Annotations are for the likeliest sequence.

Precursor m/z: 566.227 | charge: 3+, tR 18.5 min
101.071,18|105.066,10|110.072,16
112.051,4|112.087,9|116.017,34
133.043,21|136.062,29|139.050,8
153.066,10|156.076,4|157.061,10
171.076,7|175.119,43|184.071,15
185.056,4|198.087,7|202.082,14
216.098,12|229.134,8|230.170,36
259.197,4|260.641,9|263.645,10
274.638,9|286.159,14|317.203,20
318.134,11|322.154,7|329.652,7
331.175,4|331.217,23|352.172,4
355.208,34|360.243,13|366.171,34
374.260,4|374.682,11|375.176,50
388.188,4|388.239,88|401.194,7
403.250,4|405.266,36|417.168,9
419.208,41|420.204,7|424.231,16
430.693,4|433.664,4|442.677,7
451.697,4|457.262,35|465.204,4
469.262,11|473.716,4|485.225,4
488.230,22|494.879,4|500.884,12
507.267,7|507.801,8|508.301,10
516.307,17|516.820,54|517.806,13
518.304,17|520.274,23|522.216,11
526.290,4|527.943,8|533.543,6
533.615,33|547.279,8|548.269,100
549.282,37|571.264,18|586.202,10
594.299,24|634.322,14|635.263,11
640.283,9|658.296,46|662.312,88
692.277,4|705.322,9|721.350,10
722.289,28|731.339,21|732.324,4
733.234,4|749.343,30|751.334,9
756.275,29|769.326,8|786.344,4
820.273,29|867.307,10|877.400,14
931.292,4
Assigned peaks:
175.119	y1 +R
322.154	y2 +M(ox)
419.208	y3 +P
586.202	y4 +S(ph)
733.234	y5 +M(ox)
820.273	y6 +S
317.203	b1 +(tmt)-S
388.239	b2 +A
548.269	b3 +C(cam)
662.312	b4 +N
749.343	b5 +S
877.400	b6 +Q
153.066	y2-NH3++
355.208	y3-CH4SO
401.194	y3-H2O
488.230	y4-H3PO4
635.263	y5-H3PO4
318.134	y5-H3PO4++
722.289	y6-H3PO4
756.275	y6-CH4SO
731.339	b5-H2O
732.324	b5-NH3
360.243	a2
520.274	a3
721.350	a5
101.071	imm. Q
112.087	imm. R-NH3
133.043	imm. C(cam)
230.170	intact tag
First choice: (tmt)-SAC(cam)NSQSM(ox)S(ph)PM(ox)R [99%]
PTMs: a TMT 6/10/11-plex tag on the N-terminus, carbamidomethylation on C3, oxidation on M8, phosphorylation on S9 and oxidation on M11
Formula: C58[13C]4H107N19[15N]O27PS3
Calculated monoisotopic mass: 1695.6619 Da
Explained intensity: 46%
Bonds covered: 11 of 11
Protein: Growth factor receptor-bound protein 14 (Grb14, Q9JLM9)
Organism: Mus musculus
Neutral mass: 1695.659 Da
Order taken from the database: none

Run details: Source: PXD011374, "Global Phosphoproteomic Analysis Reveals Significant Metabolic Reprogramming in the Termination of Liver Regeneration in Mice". Species sampled: Mus musculus. Sample details: material: liver; extract: phosphopeptides (IMAC enrichment). The proteins were cleaved with trypsin. Spectra from Q Exactive Plus, fragmentation method HCD.